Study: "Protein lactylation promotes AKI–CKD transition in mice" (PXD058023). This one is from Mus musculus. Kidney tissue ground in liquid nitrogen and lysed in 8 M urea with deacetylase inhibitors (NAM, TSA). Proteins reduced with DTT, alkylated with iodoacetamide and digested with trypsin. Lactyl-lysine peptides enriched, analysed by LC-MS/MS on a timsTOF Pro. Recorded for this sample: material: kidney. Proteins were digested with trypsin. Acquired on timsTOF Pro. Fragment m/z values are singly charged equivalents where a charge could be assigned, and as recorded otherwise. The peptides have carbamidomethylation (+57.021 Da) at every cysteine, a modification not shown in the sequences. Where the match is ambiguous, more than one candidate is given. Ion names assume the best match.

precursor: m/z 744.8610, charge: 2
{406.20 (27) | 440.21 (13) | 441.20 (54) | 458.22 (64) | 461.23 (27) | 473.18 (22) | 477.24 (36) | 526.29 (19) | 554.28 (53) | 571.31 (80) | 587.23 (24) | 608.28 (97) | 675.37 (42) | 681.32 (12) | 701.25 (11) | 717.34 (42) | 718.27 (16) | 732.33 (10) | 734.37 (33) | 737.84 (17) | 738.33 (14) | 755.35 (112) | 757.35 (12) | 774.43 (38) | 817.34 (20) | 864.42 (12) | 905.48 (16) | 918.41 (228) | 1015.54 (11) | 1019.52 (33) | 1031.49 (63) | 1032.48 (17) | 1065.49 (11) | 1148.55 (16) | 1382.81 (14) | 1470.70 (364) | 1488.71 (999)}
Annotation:
406.20 y4
477.24 y5
608.28 y6
755.35 y7
918.41 y8
1031.49 y9
458.22 b3
571.31 b4
734.37 b5
738.33 y7-NH3
440.21 b3-H2O
441.20 b3-NH3
554.28 b4-NH3
717.34 b5-NH3
864.42 b6-NH3
1488.71 precursor
Likeliest peptide: QDK[hydroxyisobutyryl]IYFMAGSSR
How sure: 90%
Chemical formula: C65H101N17O21S
Error: -0.3 ppm
Share of listed intensity explained: 72%
Backbone bonds with an ion: 6 of 11
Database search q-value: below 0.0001
Protein match: Endoplasmin (Hsp90b1, P08113)
Position in protein: 535-546
Residues the ladder does not order: Q1-K3, G9-R12